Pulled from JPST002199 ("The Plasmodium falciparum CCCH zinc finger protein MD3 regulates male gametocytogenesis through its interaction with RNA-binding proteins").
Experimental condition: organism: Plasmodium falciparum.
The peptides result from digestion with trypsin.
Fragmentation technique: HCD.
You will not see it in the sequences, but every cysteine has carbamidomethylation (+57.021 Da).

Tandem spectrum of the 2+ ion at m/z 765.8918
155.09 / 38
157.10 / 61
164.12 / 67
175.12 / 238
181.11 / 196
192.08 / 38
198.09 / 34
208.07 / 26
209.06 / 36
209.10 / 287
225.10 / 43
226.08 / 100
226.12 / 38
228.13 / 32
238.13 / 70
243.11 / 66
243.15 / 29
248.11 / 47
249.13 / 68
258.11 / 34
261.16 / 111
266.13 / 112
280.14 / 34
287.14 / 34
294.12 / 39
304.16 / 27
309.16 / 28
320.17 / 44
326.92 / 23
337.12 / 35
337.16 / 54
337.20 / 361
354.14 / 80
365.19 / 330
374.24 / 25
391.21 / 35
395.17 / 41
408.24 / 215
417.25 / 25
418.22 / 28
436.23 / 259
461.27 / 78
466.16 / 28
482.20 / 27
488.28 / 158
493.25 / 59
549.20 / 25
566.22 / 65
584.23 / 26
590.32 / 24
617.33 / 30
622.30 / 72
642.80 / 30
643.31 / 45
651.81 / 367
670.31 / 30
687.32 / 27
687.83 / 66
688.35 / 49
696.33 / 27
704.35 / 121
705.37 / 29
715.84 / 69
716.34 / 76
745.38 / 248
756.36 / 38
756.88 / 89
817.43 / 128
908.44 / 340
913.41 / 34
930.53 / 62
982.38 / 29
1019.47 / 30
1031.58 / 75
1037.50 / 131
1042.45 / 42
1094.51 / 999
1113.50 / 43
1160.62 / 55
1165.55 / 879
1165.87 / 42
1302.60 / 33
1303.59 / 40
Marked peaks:
261.16  y2 +NK
374.24  y3 +I
461.27  y4 +S
590.32  y5 +E
704.35  y6 +N
817.43  y7 +I
930.53  y8 +I
1031.58  y9 +T
1160.62  y10 +E
243.11  b2 +QN
243.15  y2-H2O
225.10  b2-H2O
226.08  b2-NH3
354.14  b3-NH3
482.20  b4-H2O
584.23  b5-NH3
696.33  b6-H2O
756.88  prec-H2O(2+)
Interpretation: QNQETIINESINK
Estimated probability: 0.90
Modifications: none
Theoretical neutral mass: 1529.7686 Da
Mass error: +0.3 ppm
Matched intensity: 14%